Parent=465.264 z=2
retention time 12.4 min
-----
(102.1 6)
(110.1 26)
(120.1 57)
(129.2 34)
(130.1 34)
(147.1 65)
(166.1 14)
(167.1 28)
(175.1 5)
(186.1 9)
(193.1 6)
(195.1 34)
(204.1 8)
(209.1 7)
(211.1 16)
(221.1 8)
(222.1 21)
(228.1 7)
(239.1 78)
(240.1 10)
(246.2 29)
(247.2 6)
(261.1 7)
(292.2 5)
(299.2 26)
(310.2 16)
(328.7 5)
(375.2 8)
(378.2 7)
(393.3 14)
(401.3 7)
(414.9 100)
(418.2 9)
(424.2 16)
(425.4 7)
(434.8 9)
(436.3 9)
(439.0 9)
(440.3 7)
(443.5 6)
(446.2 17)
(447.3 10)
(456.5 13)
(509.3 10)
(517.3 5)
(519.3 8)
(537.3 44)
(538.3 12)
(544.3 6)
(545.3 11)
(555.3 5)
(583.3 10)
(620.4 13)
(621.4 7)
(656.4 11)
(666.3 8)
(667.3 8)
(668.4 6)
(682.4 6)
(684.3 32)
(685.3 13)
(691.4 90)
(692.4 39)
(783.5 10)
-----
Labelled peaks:
| m/z | ion |
|---|---|
| 110.1 | imm(H) |
| 120.1 | imm(F) |
| 129.2 | y1-H2O |
| 147.1 | y1 |
| 211.1 | a2 |
| 221.1 | b2-H2O |
| 228.1 | y2-H2O |
| 239.1 | b2 |
| 246.2 | y2 |
| 292.2 | b3-H2O |
| 310.2 | b3 |
| 375.2 | y3-H2O |
| 393.3 | y3 |
| 414.9 | y7^2 |
| 424.2 | b4 |
| 456.5 | parent-H2O^2 |
| 509.3 | a5 |
| 519.3 | b5-H2O |
| 537.3 | b5 |
| 538.3 | b5 13C |
| 620.4 | y5 |
| 656.4 | a6 |
| 666.3 | b6-H2O |
| 684.3 | b6 |
| 685.3 | b6 13C |
| 691.4 | y6 |
| 692.4 | y6 13C |
| 783.5 | b7 |
Best candidate: THANLFVK
P(correct): 99%
Elemental formula: C43H68N12O11; Theoretical neutral mass: 928.5131 Da; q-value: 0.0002; Source protein: Titin (TTN, Q8WZ42); Protein positions: 13201-13208; Organism: Homo sapiens; Stretches of unproven order: none

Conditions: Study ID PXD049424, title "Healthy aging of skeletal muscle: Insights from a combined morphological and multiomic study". The sample comes from Homo sapiens. The sample: material: skeletal muscle biopsy; clinical group: healthy (no neuromuscular disorder); extract: whole tissue protein lysate, tryptic digest. The protease here was trypsin. Fragmentation: HCD; instrument: Orbitrap Fusion Lumos. Fragment m/z values are accurate only to about 0.5.